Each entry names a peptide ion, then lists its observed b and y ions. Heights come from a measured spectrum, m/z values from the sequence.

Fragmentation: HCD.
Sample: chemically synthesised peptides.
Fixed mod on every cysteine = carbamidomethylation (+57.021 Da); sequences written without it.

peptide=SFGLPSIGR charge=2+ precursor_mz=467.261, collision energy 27
175.119|0.9 y1
232.140|0.9 y2
235.108|18.2 b2
265.158|7.1 y5++
292.129|53.1 b3
321.700|1.1 y6++
345.224|0.6 y3
405.213|4.5 b4
423.745|0.3 y8++
432.257|2.2 y4
502.266|0.1 b5
529.309|100.0 y5
642.393|2.4 y6
699.415|38.8 y7
846.483|0.2 y8

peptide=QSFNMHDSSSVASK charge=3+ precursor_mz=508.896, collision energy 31
147.113|35.2 y1
216.098|5.7 b2
234.145|47.5 y2
305.182|47.5 y3
333.177|1.7 y7++
404.250|16.7 y4
459.220|77.2 y9++
491.282|20.7 y5
524.740|49.4 y10++
578.314|17.7 y6
581.761|100.0 y11++
646.272|5.8 b12++
655.296|53.8 y12++
665.346|33.2 y7
689.788|2.9 b13++
698.812|36.8 y13++
780.373|70.7 y8
917.432|32.4 y9
1048.473|2.4 y10

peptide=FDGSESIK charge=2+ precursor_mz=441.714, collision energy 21
147.113|5.2 y1
260.197|1.6 y2
263.103|49.8 b2
310.666|0.2 y6++
320.124|2.6 b3
347.229|3.9 y3
368.180|0.4 y7++
407.156|0.7 b4
476.271|3.6 y4
536.199|0.4 b5
563.304|4.2 y5
620.325|100.0 y6
623.231|0.4 b6
735.352|57.0 y7

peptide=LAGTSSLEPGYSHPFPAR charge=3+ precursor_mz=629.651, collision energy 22
175.119|4.0 y1
185.128|50.3 b2
242.150|18.2 b3
343.198|23.8 b4
430.230|6.8 b5
516.257|5.7 y9++
517.262|4.9 b6
564.783|68.5 y10++
587.330|18.2 y5
685.846|29.0 y12++
729.362|52.6 y13++
759.388|10.9 b8
772.873|77.4 b15++
772.878|77.4 y14++
823.402|21.5 y15++
851.913|100.0 y16++
887.431|19.7 y17++
1128.558|9.7 y10

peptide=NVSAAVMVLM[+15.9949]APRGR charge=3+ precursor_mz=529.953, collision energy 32
175.119|14.8 y1
214.119|21.9 b2
232.140|2.2 y2
458.263|5.7 y8++
523.784|21.4 y9++
556.331|2.8 y5
573.318|18.2 y10++
608.836|15.0 y11++
644.355|19.8 y12++
678.860|2.9 b13++
687.871|100.0 y13++
737.405|3.0 y14++

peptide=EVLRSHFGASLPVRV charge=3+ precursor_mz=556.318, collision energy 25
118.086|1.3 y1
229.118|5.5 b2
235.658|10.3 y4++
274.187|1.6 y2
292.200|1.8 y5++
361.701|29.0 b6++
371.235|2.0 y7++
373.256|2.0 y3
435.235|44.1 b7++
463.746|41.1 b8++
470.309|100.0 y4
473.279|14.7 y9++
498.303|2.0 b4
499.264|55.8 b9++
541.809|1.7 y10++
542.780|46.7 b10++
583.393|16.7 y5
585.325|15.6 y11++
585.336|15.6 b5
599.322|26.9 b11++
663.375|3.1 y12++
670.425|38.1 y6
697.383|0.9 b13++
719.917|22.0 y13++
722.394|42.4 b6
741.462|16.2 y7
769.452|2.1 y14++
798.483|50.1 y8
869.463|1.4 b7
926.484|0.9 b8
945.552|8.3 y9
997.521|1.1 b9
1084.553|0.9 b10
1197.637|1.2 b11

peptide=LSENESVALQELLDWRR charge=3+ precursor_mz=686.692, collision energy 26
175.119|4.5 y1
201.123|26.3 b2
259.153|3.8 y3++
444.209|4.2 b4
517.299|6.4 y3
558.301|3.7 y8++
573.251|5.0 b5
614.844|12.2 y9++
650.362|48.4 y10++
699.896|24.2 y11++
743.412|77.4 y12++
807.934|35.7 y13++
830.389|2.2 b8
864.955|78.9 y14++
929.476|92.5 y15++
972.992|100.0 y16++

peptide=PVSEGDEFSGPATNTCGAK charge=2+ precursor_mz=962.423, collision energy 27
197.128|24.2 b2
275.171|28.2 y3
284.160|23.2 b3
536.250|13.6 y5
585.251|24.0 b6
650.293|25.5 y6
751.340|18.1 y7
861.362|25.4 b8
864.362|31.7 y17++
919.430|50.4 y9
948.395|19.1 b9
976.452|84.0 y10
1063.484|100.0 y11
1210.552|43.1 y12
1339.595|23.8 y13
1511.643|34.4 y15
1727.718|36.0 y17

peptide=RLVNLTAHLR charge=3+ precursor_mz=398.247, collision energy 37
175.119|50.0 y1
213.135|26.4 y3++
248.653|6.8 y4++
270.192|26.6 b2
288.203|25.4 y2
369.261|35.0 b3
425.262|33.7 y3
483.304|100.0 b4
496.299|46.5 y4
596.388|11.1 b5
597.347|40.3 y5

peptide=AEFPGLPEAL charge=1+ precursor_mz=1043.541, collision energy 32
132.102|1.7 y1
201.087|8.0 b2
203.139|3.1 y2
332.182|3.9 y3
348.155|10.5 b3
429.234|100.0 y4
445.208|2.2 b4
502.230|10.4 b5
542.318|6.7 y5
599.340|0.2 y6
615.314|24.9 b6
696.393|38.5 y7
712.366|2.2 b7
841.409|0.8 b8
843.461|7.9 y8
912.446|1.5 b9